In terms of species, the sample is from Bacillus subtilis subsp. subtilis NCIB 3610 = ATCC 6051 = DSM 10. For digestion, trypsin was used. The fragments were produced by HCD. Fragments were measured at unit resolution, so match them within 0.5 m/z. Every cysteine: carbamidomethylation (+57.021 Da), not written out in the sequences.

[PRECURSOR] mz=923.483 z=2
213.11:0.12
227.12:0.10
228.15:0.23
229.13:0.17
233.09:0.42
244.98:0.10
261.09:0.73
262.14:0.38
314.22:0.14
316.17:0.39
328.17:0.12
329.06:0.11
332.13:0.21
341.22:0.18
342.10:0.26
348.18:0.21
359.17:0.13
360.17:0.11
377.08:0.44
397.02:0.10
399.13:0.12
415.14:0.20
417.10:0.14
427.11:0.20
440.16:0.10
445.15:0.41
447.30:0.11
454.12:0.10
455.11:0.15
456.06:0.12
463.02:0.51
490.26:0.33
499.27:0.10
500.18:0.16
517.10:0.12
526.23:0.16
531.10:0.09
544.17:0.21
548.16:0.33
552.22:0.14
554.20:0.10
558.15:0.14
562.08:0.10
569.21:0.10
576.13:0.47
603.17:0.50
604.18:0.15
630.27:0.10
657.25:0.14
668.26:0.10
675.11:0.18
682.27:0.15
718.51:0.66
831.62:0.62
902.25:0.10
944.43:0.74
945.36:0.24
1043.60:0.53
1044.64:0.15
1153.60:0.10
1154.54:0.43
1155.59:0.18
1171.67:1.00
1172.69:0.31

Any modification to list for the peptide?
No, none to report.

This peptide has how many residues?
16 residues long.

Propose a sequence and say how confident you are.
MESDLVQVLLDLLDDK 99%

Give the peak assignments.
[(233.09, "a2"), (261.09, "b2"), (348.18, "b3"), (359.17, "y3-H2O"), (377.08, "y3"), (445.15, "b4-H2O"), (463.02, "b4"), (490.26, "y4"), (558.15, "b5-H2O"), (576.13, "b5"), (603.17, "y5"), (604.18, "y5 isotope"), (657.25, "b6-H2O"), (675.11, "b6"), (718.51, "y6"), (831.62, "y7"), (902.25, "b8"), (944.43, "y8"), (945.36, "y8 isotope"), (1043.60, "y9"), (1044.64, "y9 isotope"), (1153.60, "y10-H2O"), (1171.67, "y10"), (1172.69, "y10 isotope")]